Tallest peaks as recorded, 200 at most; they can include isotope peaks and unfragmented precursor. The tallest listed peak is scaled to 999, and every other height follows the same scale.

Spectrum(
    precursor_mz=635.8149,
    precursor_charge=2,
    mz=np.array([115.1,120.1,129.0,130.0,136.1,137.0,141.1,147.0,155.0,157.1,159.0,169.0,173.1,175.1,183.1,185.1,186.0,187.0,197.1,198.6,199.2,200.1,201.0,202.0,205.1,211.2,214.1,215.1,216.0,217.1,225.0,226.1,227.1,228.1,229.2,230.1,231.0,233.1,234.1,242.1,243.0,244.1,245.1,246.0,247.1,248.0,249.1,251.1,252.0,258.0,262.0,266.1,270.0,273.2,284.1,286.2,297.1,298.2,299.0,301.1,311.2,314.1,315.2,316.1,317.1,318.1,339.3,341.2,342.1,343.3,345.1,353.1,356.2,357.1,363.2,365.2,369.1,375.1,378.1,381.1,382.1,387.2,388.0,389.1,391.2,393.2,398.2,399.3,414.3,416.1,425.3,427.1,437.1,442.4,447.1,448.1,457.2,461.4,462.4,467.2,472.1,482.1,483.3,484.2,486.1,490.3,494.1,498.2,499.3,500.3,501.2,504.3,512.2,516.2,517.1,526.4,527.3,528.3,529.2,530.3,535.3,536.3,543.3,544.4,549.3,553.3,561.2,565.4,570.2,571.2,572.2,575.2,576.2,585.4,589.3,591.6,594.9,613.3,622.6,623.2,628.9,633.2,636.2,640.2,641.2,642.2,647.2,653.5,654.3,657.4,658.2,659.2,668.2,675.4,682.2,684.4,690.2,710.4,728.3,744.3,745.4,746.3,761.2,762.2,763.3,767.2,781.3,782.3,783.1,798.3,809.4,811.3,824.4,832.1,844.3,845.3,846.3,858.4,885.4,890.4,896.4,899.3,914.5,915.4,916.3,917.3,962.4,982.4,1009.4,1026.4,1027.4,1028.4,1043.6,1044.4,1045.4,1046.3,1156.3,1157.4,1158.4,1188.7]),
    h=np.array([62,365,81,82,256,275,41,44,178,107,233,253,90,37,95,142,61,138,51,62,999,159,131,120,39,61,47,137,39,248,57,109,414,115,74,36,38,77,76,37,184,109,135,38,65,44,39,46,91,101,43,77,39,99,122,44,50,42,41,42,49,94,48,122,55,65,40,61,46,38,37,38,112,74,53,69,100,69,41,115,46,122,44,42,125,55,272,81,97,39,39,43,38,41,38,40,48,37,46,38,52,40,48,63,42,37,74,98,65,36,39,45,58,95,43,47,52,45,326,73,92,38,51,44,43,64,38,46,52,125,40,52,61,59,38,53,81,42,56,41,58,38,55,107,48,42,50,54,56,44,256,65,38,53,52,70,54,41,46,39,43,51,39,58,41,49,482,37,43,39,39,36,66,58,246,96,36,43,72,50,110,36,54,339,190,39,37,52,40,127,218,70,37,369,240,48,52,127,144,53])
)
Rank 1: ILEAWEMNEK[+8.0142], 0.99
Modifications: a heavy SILAC label on K10
Chemical formula: C50[13C]6H87N11[15N]2O18S
Share of listed intensity explained: 33%
Protein's organism: Homo sapiens
Measured neutral mass: 1269.615 Da
Assignments: 137.0 y1-H2O | 155.0 y1 | 159.0 immonium W | 199.2 a2 | 227.1 b2 | 266.1 y2-H2O | 284.1 y2 | 356.2 b3 | 381.1 y3-NH3 | 398.2 y3 | 399.3 y3 13C | 427.1 b4 | 529.2 y4 | 530.3 y4 13C | 613.3 b5 | 640.2 y5-H2O | 658.2 y5 | 659.2 y5 13C | 844.3 y6 | 845.3 y6 13C | 915.4 y7 | 916.3 y7 13C | 1026.4 y8-H2O | 1027.4 y8-NH3 | 1028.4 y8-NH3 13C | 1044.4 y8 | 1045.4 y8 13C | 1157.4 y9

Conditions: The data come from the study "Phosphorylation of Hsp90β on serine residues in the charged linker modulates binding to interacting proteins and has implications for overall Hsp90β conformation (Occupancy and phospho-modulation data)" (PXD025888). Organism of origin: Homo sapiens. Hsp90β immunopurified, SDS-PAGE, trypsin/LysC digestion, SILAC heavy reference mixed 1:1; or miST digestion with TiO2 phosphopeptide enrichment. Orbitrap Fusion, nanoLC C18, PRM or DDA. The mass spectrometer used for acquisition was Orbitrap Fusion. Low-resolution MS/MS; allow 0.5 m/z on fragment masses.